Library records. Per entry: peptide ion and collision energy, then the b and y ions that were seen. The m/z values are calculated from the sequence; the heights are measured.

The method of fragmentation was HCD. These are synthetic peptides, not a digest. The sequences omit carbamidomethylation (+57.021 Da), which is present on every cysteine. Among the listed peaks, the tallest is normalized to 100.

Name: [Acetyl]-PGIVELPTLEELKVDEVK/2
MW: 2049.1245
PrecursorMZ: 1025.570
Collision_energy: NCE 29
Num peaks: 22
147.11 6 y1
197.09 13 b2
246.18 4 y2
310.18 100 b3
375.22 4 y3
409.24 72 b4
490.25 6 y4
538.29 74 b5
589.32 4 y5
651.37 13 b6
700.39 12 y12^2
717.41 4 y6
756.93 12 y13^2
821.45 3 y14^2
870.99 11 y15^2
959.54 4 y8
1088.58 8 y9
1302.72 3 y11
1399.77 85 y12
1512.85 10 y13
1641.89 10 y14
1740.96 7 y15

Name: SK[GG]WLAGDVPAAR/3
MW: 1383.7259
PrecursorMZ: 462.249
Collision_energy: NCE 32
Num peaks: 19
175.12 9 y1
207.63 27 y4^2
246.16 3 y2
257.16 2 y5^2
315.17 1 b4^2
317.19 14 y3
330.18 5 b2
414.25 100 y4
513.31 11 y5
516.26 10 b3
570.30 3 b10^2
628.34 4 y6
629.34 12 b4
685.36 11 y7
700.38 7 b5
756.40 5 y8
757.40 4 b6
872.43 13 b7
971.49 1 b8

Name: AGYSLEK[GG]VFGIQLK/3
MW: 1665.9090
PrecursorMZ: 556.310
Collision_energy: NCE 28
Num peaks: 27
129.07 9 b2
147.11 5 y1
260.20 7 y2
292.13 7 b3
353.22 19 y6^2
379.16 6 b4
388.26 11 y3
402.75 1 y7^2
432.22 7 b7^2
481.75 2 b8^2
492.25 4 b5
501.34 9 y4
523.82 11 y8^2
555.28 1 b9^2
558.36 78 y5
588.34 9 y9^2
621.29 9 b6
644.88 12 y10^2
688.40 24 y11^2
705.43 100 y6
769.93 13 y12^2
798.44 19 y13^2
804.50 22 y7
863.43 22 b7
962.49 15 b8
1046.64 4 y8
1175.68 2 y9